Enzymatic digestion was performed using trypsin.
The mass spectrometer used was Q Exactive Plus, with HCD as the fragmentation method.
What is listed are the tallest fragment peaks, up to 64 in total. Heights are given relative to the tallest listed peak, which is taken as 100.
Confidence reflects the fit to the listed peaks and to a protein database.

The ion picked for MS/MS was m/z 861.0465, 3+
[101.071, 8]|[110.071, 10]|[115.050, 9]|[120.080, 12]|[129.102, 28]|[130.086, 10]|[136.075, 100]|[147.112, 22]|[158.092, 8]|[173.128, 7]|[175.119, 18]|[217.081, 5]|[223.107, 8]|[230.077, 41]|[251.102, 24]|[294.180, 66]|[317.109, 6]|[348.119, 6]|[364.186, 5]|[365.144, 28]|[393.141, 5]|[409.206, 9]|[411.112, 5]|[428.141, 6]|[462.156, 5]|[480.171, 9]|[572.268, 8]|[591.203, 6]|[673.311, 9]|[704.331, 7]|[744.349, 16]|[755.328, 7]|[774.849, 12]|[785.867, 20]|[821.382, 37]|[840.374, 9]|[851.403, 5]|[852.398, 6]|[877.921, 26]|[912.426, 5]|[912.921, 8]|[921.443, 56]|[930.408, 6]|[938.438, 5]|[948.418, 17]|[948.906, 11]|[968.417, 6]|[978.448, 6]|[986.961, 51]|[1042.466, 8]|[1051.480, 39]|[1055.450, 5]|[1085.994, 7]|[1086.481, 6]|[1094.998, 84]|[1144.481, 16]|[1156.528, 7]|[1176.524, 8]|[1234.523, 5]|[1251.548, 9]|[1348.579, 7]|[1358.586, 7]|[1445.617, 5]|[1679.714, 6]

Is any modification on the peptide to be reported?
No reportable modification.

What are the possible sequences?
GGDYSEMSLAYRPSHADATYDFK, 0.99

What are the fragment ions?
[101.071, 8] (none)|[110.071, 10] (imm H)|[115.050, 9] (b2)|[120.080, 12] (imm F)|[129.102, 28] (y1-H2O)|[130.086, 10] (y1-NH3)|[136.075, 100] (imm Y)|[147.112, 22] (y1)|[158.092, 8] (none)|[173.128, 7] (none)|[175.119, 18] (none)|[217.081, 5] (internal SE)|[223.107, 8] (internal YS-CO)|[230.077, 41] (b3)|[251.102, 24] (internal YS)|[294.180, 66] (y2)|[317.109, 6] (none)|[348.119, 6] (internal SEM)|[364.186, 5] (none)|[365.144, 28] (a4)|[393.141, 5] (b4)|[409.206, 9] (y3)|[411.112, 5] (none)|[428.141, 6] (none)|[462.156, 5] (b5-H2O)|[480.171, 9] (b5)|[572.268, 8] (y4)|[591.203, 6] (b6-H2O)|[673.311, 9] (y5)|[704.331, 7] (y12²⁺)|[744.349, 16] (y6)|[755.328, 7] (none)|[774.849, 12] (none)|[785.867, 20] (y13²⁺)|[821.382, 37] (y14²⁺)|[840.374, 9] (none)|[851.403, 5] (none)|[852.398, 6] (none)|[877.921, 26] (y15²⁺)|[912.426, 5] (none)|[912.921, 8] (y16-NH3²⁺)|[921.443, 56] (y16²⁺)|[930.408, 6] (y8)|[938.438, 5] (none)|[948.418, 17] (none)|[948.906, 11] (none)|[968.417, 6] (none)|[978.448, 6] (y17-NH3²⁺)|[986.961, 51] (y17²⁺)|[1042.466, 8] (y18-H2O²⁺)|[1051.480, 39] (y18²⁺)|[1055.450, 5] (none)|[1085.994, 7] (y19-H2O²⁺)|[1086.481, 6] (y19-NH3²⁺)|[1094.998, 84] (y19²⁺)|[1144.481, 16] (b21²⁺)|[1156.528, 7] (none)|[1176.524, 8] (y20²⁺)|[1234.523, 5] (y11-NH3)|[1251.548, 9] (y11)|[1348.579, 7] (none)|[1358.586, 7] (none)|[1445.617, 5] (none)|[1679.714, 6] (none)

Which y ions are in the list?
y1, y2, y3, y4, y5, y6, y8, y11, y12, y13, y14, y15, y16, y17, y18, y19 and y20.

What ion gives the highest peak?
The ion imm Y gives the peak at m/z 136.075; it corresponds to the immonium ion of tyrosine.

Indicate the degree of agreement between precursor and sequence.
Calculation gives m/z 861.0482, hence an error of -2.0 ppm.

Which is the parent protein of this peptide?
Chorismate synthase (AXG93_1154s1170, A0A176WSY8), residues 153 to 175.